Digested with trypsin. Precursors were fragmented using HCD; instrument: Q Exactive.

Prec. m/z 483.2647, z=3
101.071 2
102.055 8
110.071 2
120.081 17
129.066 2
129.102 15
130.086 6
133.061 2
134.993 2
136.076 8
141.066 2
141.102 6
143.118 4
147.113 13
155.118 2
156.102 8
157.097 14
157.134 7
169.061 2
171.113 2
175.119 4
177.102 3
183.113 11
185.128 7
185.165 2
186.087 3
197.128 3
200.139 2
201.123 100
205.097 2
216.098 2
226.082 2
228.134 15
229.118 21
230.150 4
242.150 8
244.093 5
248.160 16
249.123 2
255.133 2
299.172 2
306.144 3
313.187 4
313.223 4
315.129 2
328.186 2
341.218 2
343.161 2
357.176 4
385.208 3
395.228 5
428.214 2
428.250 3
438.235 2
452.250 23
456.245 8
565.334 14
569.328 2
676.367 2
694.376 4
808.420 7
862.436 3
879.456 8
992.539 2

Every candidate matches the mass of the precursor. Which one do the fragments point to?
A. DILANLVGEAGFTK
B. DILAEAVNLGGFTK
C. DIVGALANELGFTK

DIVGALANELGFTK, listed as C. Matching b and y ions: 6 for A, 5 for B and 14 for C.

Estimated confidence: near certain
Peak identities:
101.071 → int GA-CO
102.055 → Imm-E
120.081 → Imm-F
129.066 → int GA
129.102 → y1-H2O
130.086 → y1-NH3
143.118 → int LG-CO
147.113 → y1
157.097 → int VG
157.134 → int AL-CO
171.113 → int LG
177.102 → int GF-CO
185.128 → int AL
186.087 → int AN
201.123 → a2
205.097 → int GF
216.098 → int NE-CO
226.082 → int NE-H2O
228.134 → int VGA
229.118 → b2
230.150 → y2-H2O
242.150 → int GAL
244.093 → int NE
248.160 → y2
249.123 → int FT
299.172 → int LAN
306.144 → int GFT
313.187 → int GALA
315.129 → int ANE
328.186 → b3
341.218 → int IVGA
357.176 → int NEL
385.208 → b4
395.228 → y3
428.214 → int LANE
428.250 → a5
438.235 → b5-H2O
452.250 → y4
456.245 → b5
565.334 → y5
569.328 → b6
676.367 → y6-H2O
694.376 → y6
808.420 → y7
862.436 → y8-NH3
879.456 → y8
992.539 → y9